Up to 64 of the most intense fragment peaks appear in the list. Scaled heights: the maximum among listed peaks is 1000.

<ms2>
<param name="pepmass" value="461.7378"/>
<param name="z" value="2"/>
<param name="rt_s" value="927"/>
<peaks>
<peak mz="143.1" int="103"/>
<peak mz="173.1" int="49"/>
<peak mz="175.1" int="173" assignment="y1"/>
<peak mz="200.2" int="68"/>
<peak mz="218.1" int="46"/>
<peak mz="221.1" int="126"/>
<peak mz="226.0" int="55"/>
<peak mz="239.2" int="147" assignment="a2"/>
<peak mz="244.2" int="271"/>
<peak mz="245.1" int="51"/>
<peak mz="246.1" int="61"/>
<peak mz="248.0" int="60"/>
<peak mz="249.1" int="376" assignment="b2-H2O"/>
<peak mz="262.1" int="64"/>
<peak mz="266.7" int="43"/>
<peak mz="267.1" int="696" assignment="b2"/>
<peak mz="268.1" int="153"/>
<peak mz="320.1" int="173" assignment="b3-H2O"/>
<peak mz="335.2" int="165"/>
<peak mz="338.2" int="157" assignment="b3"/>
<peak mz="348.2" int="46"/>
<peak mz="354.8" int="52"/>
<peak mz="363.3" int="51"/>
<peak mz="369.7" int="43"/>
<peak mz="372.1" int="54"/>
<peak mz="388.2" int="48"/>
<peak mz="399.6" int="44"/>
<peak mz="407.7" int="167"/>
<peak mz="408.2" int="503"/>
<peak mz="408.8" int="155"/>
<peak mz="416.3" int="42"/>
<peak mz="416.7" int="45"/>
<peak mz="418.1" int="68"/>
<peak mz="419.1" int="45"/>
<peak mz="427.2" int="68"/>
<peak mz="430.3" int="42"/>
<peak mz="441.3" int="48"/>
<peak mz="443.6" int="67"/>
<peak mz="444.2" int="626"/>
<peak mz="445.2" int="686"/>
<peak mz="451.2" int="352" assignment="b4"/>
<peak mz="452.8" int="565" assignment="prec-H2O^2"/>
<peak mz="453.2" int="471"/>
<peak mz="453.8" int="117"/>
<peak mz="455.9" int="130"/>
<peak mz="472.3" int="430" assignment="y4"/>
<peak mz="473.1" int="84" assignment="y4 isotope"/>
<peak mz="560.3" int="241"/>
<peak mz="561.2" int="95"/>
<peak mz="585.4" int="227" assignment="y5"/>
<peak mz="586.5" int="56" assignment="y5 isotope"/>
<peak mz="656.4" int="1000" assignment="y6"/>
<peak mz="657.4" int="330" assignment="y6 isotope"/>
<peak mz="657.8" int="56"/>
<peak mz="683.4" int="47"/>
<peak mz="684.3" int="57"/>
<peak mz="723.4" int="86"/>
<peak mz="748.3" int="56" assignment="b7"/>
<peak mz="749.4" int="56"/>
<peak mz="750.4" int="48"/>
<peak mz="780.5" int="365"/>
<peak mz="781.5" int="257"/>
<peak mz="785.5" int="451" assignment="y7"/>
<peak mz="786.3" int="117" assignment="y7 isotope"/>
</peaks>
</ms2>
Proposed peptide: HEALPAER
Probability correct: 0.99
Next best: nothing close
Error: -6.3 ppm | Cleavages seen: 5 of 7 | Source protein: CobW/HypB/UreG nucleotide-binding domain-containing protein (AB1Y20_015570, A0AB34JYS3) | Protein positions: 107-114 | Protein's organism: Prymnesium parvum | Order not shown by the fragments: P5-E7

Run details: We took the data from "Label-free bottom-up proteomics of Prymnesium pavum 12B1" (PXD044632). The sample was sourced from Prymnesium parvum. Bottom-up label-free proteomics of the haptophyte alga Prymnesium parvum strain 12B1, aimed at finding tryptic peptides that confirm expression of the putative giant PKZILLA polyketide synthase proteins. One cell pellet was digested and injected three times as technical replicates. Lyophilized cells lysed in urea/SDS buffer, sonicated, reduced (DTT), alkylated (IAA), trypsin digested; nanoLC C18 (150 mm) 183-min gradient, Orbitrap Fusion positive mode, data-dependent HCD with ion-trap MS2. Sample conditions: strain: 12B1; material: lyophilized cell pellet; extract: tryptic peptides (urea/SDS lysate). The enzyme used for digestion was trypsin. Which instrument and fragmentation? Orbitrap Fusion and CID. Fragment masses are of low resolution, good to about 0.5 m/z.